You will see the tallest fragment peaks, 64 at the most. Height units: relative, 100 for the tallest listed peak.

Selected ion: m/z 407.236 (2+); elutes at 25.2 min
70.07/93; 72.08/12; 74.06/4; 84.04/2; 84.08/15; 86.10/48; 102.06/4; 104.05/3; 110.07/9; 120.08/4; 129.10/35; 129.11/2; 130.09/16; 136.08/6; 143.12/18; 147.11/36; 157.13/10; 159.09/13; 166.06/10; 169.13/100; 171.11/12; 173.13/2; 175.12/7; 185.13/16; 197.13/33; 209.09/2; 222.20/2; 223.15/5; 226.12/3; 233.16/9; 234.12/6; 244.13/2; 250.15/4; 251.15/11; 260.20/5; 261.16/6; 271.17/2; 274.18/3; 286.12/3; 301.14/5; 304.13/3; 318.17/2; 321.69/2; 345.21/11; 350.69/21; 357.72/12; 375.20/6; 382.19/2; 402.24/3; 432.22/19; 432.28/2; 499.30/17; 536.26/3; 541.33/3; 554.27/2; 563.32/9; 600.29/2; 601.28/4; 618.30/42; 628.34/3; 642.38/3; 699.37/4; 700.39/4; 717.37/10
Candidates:
1. LHMATLK: 99%
Modifications: none
Theoretical neutral mass: 812.4578 Da
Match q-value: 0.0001
Organism: Homo sapiens
Observed mass: 812.457 Da
Ion assignments: 147.11 (y1) | 260.20 (y2) | 432.28 (y4) | 563.32 (y5) | 700.39 (y6) | 350.69 (y6(2+)) | 251.15 (b2) | 382.19 (b3) | 554.27 (b5) | 129.10 (y1-18) | 130.09 (y1-17) | 536.26 (b5-18) | 223.15 (a2) | 74.06 (imm T) | 84.08 (imm K-17) | 86.10 (imm L/I) | 104.05 (imm M) | 110.07 (imm H)
Another precursor seems to contribute: PVWGGGNK (2+), giving 197.13 (b2) | 261.16 (y2) | 318.17 (y3) | 375.20 (y4) | 432.22 (y5) | 618.30 (y6) | 717.37 (y7)

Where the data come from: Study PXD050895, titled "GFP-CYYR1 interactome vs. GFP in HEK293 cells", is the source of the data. Material from Homo sapiens was analysed. GFP-Trap pull-down from transfected HEK293 lysates, on-bead trypsin/LysC digestion, C18 StageTip desalting; nanoLC (50 cm C18, 91 min gradient) on Q Exactive HF-X, data-dependent top-20 HCD, label-free quantification. The sample: strain: HEK293; material: cell lysate; extract: GFP-Trap affinity pull-down. The digesting enzyme was trypsin. Instrument used: Q Exactive HF-X. Fragmentation used: HCD.